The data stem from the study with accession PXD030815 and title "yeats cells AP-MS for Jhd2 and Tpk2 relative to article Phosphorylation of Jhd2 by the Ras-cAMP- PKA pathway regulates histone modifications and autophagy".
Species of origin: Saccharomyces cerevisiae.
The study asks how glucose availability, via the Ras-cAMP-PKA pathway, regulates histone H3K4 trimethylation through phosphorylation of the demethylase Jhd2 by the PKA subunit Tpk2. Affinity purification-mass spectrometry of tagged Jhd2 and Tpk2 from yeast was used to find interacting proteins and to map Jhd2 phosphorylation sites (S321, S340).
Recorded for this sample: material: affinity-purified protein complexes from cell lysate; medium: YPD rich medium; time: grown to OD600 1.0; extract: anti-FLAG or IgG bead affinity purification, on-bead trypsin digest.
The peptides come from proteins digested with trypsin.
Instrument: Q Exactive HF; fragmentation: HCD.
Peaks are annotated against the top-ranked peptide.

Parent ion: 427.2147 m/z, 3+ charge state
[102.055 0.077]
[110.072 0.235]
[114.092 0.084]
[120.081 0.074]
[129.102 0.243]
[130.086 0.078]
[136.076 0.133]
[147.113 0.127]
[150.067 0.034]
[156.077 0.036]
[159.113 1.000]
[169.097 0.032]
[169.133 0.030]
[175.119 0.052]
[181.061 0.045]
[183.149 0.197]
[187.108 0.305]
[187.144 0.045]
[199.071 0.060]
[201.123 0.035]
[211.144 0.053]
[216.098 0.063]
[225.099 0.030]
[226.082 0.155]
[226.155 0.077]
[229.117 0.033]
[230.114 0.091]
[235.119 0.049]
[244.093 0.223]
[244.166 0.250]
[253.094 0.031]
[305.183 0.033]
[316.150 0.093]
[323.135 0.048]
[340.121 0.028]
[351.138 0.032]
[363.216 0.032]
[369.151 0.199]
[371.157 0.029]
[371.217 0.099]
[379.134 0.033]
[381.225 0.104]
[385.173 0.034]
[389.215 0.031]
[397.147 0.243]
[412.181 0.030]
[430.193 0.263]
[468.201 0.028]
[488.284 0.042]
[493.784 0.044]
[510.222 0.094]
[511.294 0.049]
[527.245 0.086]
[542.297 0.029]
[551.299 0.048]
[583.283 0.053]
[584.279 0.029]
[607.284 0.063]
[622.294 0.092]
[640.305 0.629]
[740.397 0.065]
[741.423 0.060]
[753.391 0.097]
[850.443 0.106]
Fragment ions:
imm(E): 102.06
imm(H): 110.07
y1-H2O: 129.10
y1-NH3: 130.09
y1: 147.11
a2: 159.11
b2-H2O: 169.10
int. PL-CO: 183.15
b2: 187.11
int. VE-CO: 201.12
int. PL: 211.14
int. EN-CO: 216.10
int. DH-CO: 225.10
int. EN-H2O: 226.08
y2-H2O: 226.16
int. VE: 229.12
int. HP: 235.12
int. EN: 244.09
y2: 244.17
int. DH: 253.09
b3: 316.15
y3-H2O: 363.22
y3: 381.23
int. GSDH: 397.15
b4-H2O: 412.18
b4: 430.19
b5-NH3: 510.22
b5: 527.25
y5: 583.28
int. PLGSDH: 607.28
y6-H2O: 622.29
y6: 640.31
y7: 753.39
y8: 850.44
Candidate peptides:
* SVENPLGSDHPK: almost certain
Modifications: none; Monoisotopic mass: 1278.6204 Da; Precursor error: +1.4 ppm; Matched intensity: 76%; Bonds covered: 9 of 11; Protein: Putative proline--tRNA ligase YHR020W (YHR020W, P38708); Protein positions: 426-437; Protein's organism: Saccharomyces cerevisiae; Precursor neutral mass: 1278.622 Da; Specificity: one end was not made by the enzyme